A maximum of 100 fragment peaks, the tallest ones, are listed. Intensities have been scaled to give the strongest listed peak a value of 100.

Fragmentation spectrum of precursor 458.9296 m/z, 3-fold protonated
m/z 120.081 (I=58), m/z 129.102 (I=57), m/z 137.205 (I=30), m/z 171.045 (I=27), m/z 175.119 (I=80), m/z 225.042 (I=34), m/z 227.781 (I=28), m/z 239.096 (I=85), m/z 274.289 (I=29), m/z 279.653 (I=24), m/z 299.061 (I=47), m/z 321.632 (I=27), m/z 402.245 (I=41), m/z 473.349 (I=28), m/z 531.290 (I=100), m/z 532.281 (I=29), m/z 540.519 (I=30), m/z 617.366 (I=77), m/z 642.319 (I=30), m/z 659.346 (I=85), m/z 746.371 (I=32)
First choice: KLDFLVQELNR - confident
Modified residues: none | Elemental formula: C62H103N17O18 | Theoretical neutral mass: 1373.7667 Da | Matched intensity: 48% | Taxon: Bacillus subtilis | Neutral mass: 1373.767 Da
Matched peaks: F immonium at 120.081, y1 at 175.119, y3 at 402.245, y4 at 531.290, b5 at 617.366, y5-NH3 at 642.319, y5 at 659.346

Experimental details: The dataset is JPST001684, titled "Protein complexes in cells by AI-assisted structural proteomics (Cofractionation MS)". Sample from Bacillus subtilis subsp. subtilis str. 168. Conditions of this sample: strain: 168. Protein cleavage by trypsin. Acquired on Q Exactive.